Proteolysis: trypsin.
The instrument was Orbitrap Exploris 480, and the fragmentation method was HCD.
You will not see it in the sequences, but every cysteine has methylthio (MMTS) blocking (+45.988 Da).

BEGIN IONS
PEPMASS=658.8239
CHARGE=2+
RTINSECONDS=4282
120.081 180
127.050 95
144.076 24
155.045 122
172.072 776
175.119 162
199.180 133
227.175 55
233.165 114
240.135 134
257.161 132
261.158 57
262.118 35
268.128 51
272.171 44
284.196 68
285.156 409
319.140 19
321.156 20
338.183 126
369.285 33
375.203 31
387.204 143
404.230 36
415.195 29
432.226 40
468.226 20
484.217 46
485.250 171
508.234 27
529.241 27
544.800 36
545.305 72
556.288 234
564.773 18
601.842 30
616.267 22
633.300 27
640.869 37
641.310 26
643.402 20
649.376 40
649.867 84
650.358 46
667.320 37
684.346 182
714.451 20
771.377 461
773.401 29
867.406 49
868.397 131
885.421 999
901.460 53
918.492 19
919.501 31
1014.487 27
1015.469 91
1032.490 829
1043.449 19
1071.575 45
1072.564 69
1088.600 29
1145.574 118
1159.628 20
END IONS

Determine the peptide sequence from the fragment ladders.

Precursor m/z = 658.8239, charge = 2+, neutral mass = 1315.633 Da.

y ions read from the C-terminal end; the starting point is water plus a proton (19.018):
y1 175.119: +156.101 = R
y2 338.183: +163.064 = Y
y3 485.250: +147.067 = F
y4 556.288: +71.038 = A
y5 684.346: +128.058 = Q
y6 771.377: +87.031 = S
y7 885.421: +114.044 = N
y8 1032.490: +147.069 = F
y9 1145.574: +113.084 = L/I
Whole peptide (MH+) minus the last y ion: 171.07 = a gap (could be G + N, in either order)

Series: b; read from: N-terminus; start: a proton (1.007):
b2 172.072: +171.065 = a gap (could be G + N, in either order)
b3 285.156: +113.084 = L/I
b4 432.226: +147.070 = F
b6 633.300: +201.074 = a gap (could be N + S, in either order)

So far the sequence reads [171.065]LFNSQAFYR, with masses in place of the unread parts. I and L are not distinguished.

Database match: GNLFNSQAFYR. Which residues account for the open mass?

GN accounts for the 171.065 gap (calc. 171.064).
Whole peptide: calculated 1315.631 Da, measured 1315.633.

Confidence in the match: 0.99
Peak labels: 175.119 y1 | 338.183 y2 | 485.250 y3 | 556.288 y4 | 684.346 y5 | 771.377 y6 | 885.421 y7 | 1032.490 y8 | 1145.574 y9 | 172.072 b2 | 285.156 b3 | 432.226 b4 | 633.300 b6 | 321.156 y2-NH3 | 468.226 y3-NH3 | 667.320 y5-NH3 | 867.406 y7-H2O | 868.397 y7-NH3 | 1014.487 y8-H2O | 1015.469 y8-NH3 | 508.234 y8-NH3²⁺ | 564.773 y9-NH3²⁺ | 155.045 b2-NH3 | 268.128 b3-NH3 | 415.195 b4-NH3 | 529.241 b5-NH3 | 616.267 b6-NH3 | 144.076 a2 | 257.161 a3 | 404.230 a4 | 233.165 int(LF-CO) | 261.158 int(LF) | 262.118 int(FN) | 375.203 int(NLF) | 120.081 imm(F)